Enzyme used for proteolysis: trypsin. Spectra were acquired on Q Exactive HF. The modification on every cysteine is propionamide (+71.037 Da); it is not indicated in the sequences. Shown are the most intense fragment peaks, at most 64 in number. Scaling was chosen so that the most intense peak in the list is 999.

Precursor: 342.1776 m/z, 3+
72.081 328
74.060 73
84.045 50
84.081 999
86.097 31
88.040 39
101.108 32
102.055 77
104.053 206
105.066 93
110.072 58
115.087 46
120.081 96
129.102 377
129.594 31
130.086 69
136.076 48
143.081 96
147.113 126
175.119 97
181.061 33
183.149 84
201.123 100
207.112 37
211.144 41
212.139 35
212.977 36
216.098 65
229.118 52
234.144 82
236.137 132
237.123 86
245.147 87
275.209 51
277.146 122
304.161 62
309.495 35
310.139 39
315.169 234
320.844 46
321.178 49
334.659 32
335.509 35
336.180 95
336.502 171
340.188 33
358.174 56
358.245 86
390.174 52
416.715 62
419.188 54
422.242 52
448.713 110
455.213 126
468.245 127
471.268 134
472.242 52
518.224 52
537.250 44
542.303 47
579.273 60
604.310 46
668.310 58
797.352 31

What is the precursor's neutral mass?
By the relation M = (m/z − 1.00728) × 3, M is 1023.511 Da.

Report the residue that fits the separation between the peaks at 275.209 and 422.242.
The observed gap, 147.033, agrees with the residue mass of methionine (M) with oxidation, 147.035.

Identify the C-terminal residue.
K, that is, lysine.

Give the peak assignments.
147.11 -> y(1) +K, 74.06 -> y(1)²⁺, 275.21 -> y(2) +K, 422.24 -> y(3) +M(ox), 277.15 -> y(4)²⁺ +M, 668.31 -> y(5) +D, 334.66 -> y(5)²⁺, 797.35 -> y(6) +E, 448.71 -> y(7)²⁺ +V, 472.24 -> b(4), 129.10 -> y(1)-H2O, 130.09 -> y(1)-NH3, 129.59 -> y(2)-NH3²⁺, 358.25 -> y(3)-CH4SO, 245.15 -> y(4)-CH4SO²⁺, 604.31 -> y(5)-CH4SO, 390.17 -> y(6)-H2O²⁺, 416.72 -> y(7)-CH4SO²⁺, 211.14 -> b(2)-NH3, 340.19 -> b(3)-NH3, 455.21 -> b(4)-NH3, 101.11 -> a(1), 320.84 -> precursor-CH4SO³⁺, 336.50 -> precursor-NH3³⁺, 72.08 -> Imm-V, 84.05 -> Imm-E-H2O, 84.08 -> Imm-K-NH3, 88.04 -> Imm-D, 102.06 -> Imm-E, 104.05 -> Imm-M, 321.18 -> precursor-CH4SO³⁺ iso1

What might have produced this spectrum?
KVEDMM(ox)KK (prob. 0.95)

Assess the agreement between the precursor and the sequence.
We calculate m/z 342.1770, so the error is +1.6 ppm.

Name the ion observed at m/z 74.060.
The peak at m/z 74.060 belongs to y(1)²⁺, i.e. the last residue (K), charge 2+.

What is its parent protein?
Elongation factor 2 (EEF2, Q3SYU2), residues 252 to 259.

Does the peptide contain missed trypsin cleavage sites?
n = 2; after K1 and K7.